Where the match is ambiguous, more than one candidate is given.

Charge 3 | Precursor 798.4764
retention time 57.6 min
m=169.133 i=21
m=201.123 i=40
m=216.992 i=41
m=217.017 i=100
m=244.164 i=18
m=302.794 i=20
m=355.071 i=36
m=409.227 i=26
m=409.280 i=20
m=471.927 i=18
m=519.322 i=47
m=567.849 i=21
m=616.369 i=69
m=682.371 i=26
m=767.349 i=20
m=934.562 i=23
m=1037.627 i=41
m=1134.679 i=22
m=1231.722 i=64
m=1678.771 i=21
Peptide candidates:
  VEPVLVTKQPAPPPPLEAAALKK - 0.60
Measured neutral mass: 2392.407 Da
Peak annotations: 201.123: a2, 409.280: internal PVLV, 519.322: y10^2+, 567.849: y11^2+, 616.369: y12^2+, 1037.627: y10, 1134.679: y11, 1231.722: y12

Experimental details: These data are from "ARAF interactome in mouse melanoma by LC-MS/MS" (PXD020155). The origin of the sample is Mus musculus. Conditions of this sample: strain: NRAS-mutated mouse melanoma cells; material: cultured melanoma cells; medium: HAM F-12 with 10% fetal bovine serum; extract: anti-ARAF immunoprecipitation, on-bead tryptic digest. The digest was prepared with trypsin. MS instrument: Q Exactive HF-X | fragmentation: HCD.